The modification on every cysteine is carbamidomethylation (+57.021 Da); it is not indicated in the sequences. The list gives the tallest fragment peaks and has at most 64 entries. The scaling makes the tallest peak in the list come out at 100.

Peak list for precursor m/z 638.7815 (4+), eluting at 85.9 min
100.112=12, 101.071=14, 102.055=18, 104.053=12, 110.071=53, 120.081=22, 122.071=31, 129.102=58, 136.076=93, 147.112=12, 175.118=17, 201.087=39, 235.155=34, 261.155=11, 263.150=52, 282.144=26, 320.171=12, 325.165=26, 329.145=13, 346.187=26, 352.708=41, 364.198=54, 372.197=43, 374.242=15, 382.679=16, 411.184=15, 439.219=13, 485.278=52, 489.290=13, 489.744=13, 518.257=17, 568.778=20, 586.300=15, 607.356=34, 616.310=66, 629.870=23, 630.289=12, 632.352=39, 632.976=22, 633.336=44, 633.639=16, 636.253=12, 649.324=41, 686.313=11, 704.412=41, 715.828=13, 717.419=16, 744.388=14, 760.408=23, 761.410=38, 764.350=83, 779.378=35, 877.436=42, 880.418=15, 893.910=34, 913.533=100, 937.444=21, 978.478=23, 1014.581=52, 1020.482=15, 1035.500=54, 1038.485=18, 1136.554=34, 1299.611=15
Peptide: ESQGHESDCFHSYFHPGVIYR
ID confidence: tentative
Competing matches: -
Measured neutral mass: 2551.097 Da
Fragment annotation:
ion	m/z
y1	175.118
y5	607.356
y6	704.412
y6^2+	352.708
y2-18	320.171
a1	102.055
immonium Q	101.071
immonium H	110.071
immonium F	120.081
immonium Y	136.076

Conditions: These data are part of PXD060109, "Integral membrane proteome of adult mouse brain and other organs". Species sampled: Mus musculus. Sample conditions: genotype: wild type; material: kidney; extract: integral membrane fraction (carbonate-extracted); time: adult. Digestion of the proteins employed trypsin.